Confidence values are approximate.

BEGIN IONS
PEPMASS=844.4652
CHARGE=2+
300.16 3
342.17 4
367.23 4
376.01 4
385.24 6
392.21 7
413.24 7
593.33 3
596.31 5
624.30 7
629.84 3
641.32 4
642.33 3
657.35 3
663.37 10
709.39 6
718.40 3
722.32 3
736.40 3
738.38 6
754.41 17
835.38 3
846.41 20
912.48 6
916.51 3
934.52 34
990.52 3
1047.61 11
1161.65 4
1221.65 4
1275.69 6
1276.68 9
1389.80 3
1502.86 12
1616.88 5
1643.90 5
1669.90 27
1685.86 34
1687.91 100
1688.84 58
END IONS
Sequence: ADLINNLGTIAK[Lactyl]SGTK [0.75]; another sequence or form [0.25]
Precursor neutral mass: 1686.916 Da
Marked peaks:
y4: 392.21
y6: 663.37
y9: 934.52
y10: 1047.61
y11: 1161.65
y12: 1275.69
y15: 1616.88
b4: 413.24
b6: 641.32
b7: 754.41
b9: 912.48
y9-18: 916.51
y12-17^2: 629.84
b6-17: 624.30
b7-18: 736.40
a4: 385.24
prec: 1687.91

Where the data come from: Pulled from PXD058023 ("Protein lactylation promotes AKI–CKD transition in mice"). organism=Mus musculus. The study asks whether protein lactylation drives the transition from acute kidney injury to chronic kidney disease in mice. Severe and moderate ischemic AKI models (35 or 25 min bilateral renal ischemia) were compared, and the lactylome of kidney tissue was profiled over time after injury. Proteins were cut into peptides with trypsin. Recorded on timsTOF Pro. Processing: isotope clusters collapsed and converted to charge 1; other peaks left as measured.